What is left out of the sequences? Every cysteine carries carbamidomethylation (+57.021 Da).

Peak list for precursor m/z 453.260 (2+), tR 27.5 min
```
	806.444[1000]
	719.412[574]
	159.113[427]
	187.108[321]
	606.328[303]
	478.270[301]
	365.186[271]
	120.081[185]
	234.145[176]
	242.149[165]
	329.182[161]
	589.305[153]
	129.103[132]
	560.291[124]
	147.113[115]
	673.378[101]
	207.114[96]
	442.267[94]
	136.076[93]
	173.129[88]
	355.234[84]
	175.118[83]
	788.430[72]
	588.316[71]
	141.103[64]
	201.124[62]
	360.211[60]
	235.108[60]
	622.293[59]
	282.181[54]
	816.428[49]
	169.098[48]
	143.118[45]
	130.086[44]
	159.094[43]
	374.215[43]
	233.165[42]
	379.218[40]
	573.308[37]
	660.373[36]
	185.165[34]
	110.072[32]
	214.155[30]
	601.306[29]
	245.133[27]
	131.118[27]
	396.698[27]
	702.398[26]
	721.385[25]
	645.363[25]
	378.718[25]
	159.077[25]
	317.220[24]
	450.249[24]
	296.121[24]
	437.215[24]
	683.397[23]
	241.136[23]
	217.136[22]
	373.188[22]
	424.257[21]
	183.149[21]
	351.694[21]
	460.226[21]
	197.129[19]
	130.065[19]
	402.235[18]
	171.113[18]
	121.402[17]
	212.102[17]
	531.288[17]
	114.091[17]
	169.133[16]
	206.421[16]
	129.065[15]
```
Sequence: VSLQIMSK - 99%
Mods: none
Explained intensity: 72%
Bond coverage: 7 of 7
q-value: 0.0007
Neutral mass: 904.505 Da
Order not fixed by the main ion series: none
Ions assigned: 129.103 y1-H2O, 130.086 y1-NH3, 147.113 y1, 159.113 a2, 169.098 b2-H2O, 173.129 int. SL-CO, 187.108 b2, 201.124 int. SL, 214.155 int. LQ-CO, 217.136 int. IM-CO, 234.145 y2, 242.149 int. LQ, 245.133 int. IM, 282.181 b3-H2O, 329.182 int. SLQ, 351.694 y6-NH3++, 355.234 int. LQI, 360.211 y6++, 365.186 y3, 373.188 int. QIM, 442.267 int. SLQI, 478.270 y4, 588.316 y5-H2O, 589.305 y5-NH3, 606.328 y5, 719.412 y6, 788.430 y7-H2O, 806.444 y7

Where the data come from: Taxonomy: Scophthalmus maximus. Sample conditions: material: liver lipid droplets; time: 48 hours post-injection; treatment: PBS injection (control). Peptides were produced with trypsin as the protease. Instrument: Q Exactive HF; fragmentation: HCD.